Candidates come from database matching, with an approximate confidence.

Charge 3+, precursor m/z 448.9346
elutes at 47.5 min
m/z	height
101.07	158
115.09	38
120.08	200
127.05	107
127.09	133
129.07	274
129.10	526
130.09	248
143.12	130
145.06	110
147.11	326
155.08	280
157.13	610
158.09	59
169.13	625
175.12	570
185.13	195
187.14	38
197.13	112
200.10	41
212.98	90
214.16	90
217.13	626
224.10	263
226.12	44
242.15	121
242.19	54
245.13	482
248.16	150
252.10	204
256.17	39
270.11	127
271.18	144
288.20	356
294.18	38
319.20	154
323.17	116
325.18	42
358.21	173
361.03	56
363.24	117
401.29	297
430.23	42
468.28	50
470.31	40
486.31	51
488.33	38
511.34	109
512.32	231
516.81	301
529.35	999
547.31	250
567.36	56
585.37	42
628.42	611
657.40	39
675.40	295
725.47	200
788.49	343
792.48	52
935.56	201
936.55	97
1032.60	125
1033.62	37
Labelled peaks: 120.08 is imm(F), 129.10 is y1-H2O, 130.09 is y1-NH3, 147.11 is y1, 157.13 is a2, 185.13 is b2, 200.10 is internal AGA, 214.16 is a3, 226.12 is internal GAP, 242.15 is b3, 248.16 is y2, 319.20 is y3, 358.21 is internal PFL, 430.23 is y4-H2O, 468.28 is y8++, 486.31 is internal PFLK, 516.81 is y9++, 547.31 is y5, 657.40 is y6-H2O, 675.40 is y6, 788.49 is y7, 935.56 is y8, 1032.60 is y9
Peptide matches:
1) LAGAPFLKVEATK (99%)
Chemical formula: C63H105N15O17
Calculated monoisotopic mass: 1343.7813 Da
Explained intensity: 36%
Backbone bonds with an ion: 10 of 12
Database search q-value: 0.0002
Neutral mass: 1343.782 Da
Residues the ladder does not order: L1-A2, V9-E10

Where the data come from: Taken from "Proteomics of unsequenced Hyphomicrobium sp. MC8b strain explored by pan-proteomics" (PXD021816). The sample was prepared from Hyphomicrobium sp. MC8b. Conditions of this sample: strain: MC8b; material: cells; medium: mineral minimal medium; time: exponential phase; genome: PRJEB40967. Digestion of the proteins employed trypsin. These spectra were measured on Q Exactive HF.